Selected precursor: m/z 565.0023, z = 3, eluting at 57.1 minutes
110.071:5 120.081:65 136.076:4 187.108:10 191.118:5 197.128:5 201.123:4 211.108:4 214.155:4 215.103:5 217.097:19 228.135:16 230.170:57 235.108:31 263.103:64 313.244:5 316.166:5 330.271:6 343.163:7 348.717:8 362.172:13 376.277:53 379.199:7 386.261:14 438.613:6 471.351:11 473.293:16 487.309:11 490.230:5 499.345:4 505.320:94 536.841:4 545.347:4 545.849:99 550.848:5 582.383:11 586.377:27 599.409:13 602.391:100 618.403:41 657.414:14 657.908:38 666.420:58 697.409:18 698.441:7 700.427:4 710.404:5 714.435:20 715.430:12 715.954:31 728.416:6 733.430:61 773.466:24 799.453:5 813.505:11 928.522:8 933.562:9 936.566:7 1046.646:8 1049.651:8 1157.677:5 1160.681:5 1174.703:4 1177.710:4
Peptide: FDVQLK[TMT6plex]DLEK[TMT6plex]
Certainty: high
Not ruled out: none
Calculated mass: 1691.9864 Da; Precursor error: -0.8 ppm; Share of listed intensity explained: 80%; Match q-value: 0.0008; Protein match: Small ribosomal subunit protein uS8 (RPS15A, P62244); Position in protein: 79-88; Order not shown by the fragments: none
Peak annotations:
  120.081 imm(F)
  187.108 int(DV-28)
  215.103 int(DV)
  228.135 int(VQ)
  230.170 tag ion
  235.108 a2
  263.103 b2
  343.163 int(DVQ)
  362.172 b3
  376.277 y1
  471.351 int(LK[TMT6plex])
  473.293 int(K[TMT6plex]D)
  487.309 y2-18
  490.230 b4
  505.320 y2
  536.841 y5-18^2+
  545.849 y5^2+
  586.377 int(LK[TMT6plex]D)
  599.409 int(QLK[TMT6plex])
  602.391 y6^2+
  618.403 y3
  657.414 y7-18^2+
  657.908 y7-17^2+
  666.420 y7^2+
  714.435 int(QLK[TMT6plex]D)
  715.954 y8^2+
  733.430 y4
  773.466 y9^2+

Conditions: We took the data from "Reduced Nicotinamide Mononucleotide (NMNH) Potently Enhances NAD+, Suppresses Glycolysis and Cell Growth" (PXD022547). The sample was prepared from Homo sapiens. Sample details: material: cultured cells. The proteins were cleaved with trypsin. Spectra from Orbitrap Fusion Lumos, fragmentation method HCD.